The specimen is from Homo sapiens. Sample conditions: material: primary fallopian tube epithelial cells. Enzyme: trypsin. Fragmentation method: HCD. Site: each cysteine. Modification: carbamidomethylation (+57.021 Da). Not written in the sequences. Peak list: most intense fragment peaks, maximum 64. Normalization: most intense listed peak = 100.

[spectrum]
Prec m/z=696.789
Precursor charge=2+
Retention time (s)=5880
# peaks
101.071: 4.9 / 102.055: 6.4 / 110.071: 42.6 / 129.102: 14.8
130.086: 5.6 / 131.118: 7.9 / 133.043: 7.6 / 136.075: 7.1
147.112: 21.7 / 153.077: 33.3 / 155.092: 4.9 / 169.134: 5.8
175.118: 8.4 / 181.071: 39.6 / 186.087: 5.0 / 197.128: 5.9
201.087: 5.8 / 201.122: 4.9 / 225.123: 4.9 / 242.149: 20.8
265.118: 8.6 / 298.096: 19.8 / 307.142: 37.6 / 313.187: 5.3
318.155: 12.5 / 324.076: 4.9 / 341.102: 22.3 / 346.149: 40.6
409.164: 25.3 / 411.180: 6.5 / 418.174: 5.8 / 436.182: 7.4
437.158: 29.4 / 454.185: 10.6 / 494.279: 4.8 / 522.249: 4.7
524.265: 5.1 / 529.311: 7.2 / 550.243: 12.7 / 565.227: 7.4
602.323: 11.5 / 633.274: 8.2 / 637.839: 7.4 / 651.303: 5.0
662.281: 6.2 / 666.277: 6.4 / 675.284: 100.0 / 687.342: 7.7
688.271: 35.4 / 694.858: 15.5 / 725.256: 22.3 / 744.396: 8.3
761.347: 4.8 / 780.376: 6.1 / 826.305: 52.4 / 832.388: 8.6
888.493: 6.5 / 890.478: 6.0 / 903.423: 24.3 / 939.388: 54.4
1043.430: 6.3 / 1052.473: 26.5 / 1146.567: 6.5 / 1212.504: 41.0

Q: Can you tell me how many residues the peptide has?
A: It has 10 residues.

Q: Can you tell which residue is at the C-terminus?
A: It is lysine (K).

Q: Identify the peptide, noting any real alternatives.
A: (+43.01)-HCLLTCEECK
Est. probability: 99%

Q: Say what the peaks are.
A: 147.112: y1, 307.142: y2, 436.182: y3, 565.227: y4, 725.256: y5, 826.305: y6, 939.388: y7, 1052.473: y8, 1212.504: y9, 181.071: b1, 341.102: b2, 454.185: b3, 129.102: y1-H2O, 130.086: y1-NH3, 418.174: y3-H2O, 153.077: a1, 688.271: p-NH3++, 102.055: Imm-E, 110.071: Imm-H, 133.043: Imm-C(cam)